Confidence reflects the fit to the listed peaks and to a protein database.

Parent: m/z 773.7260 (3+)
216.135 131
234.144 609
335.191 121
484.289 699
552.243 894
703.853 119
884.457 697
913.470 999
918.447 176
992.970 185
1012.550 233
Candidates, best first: {"RLVDVSQDVIIREEDC(+57.02)GTSK": "fairly high, 90%"}
Modifications: carbamidomethylation on C16; Molecular formula: C95H163N29O36S; Precursor error: +1.1 ppm; Explained intensity: 96%; Cleavages seen: 6 of 19; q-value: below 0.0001
Fragment assignments:
216.14	y(2)-18
234.14	y(2)
335.19	y(3)
484.29	b(4)
552.24	y(5)
703.85	y(12)(2+)
884.46	b(15)(2+)
913.47	b(8)
918.45	y(16)(2+)
1012.55	b(9)

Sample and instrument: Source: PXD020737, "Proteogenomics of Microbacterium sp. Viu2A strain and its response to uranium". Species sampled: Microbacterium sp. Recorded for this sample: strain: Viu2A. For digestion, trypsin was used. Instrument used: Q Exactive HF.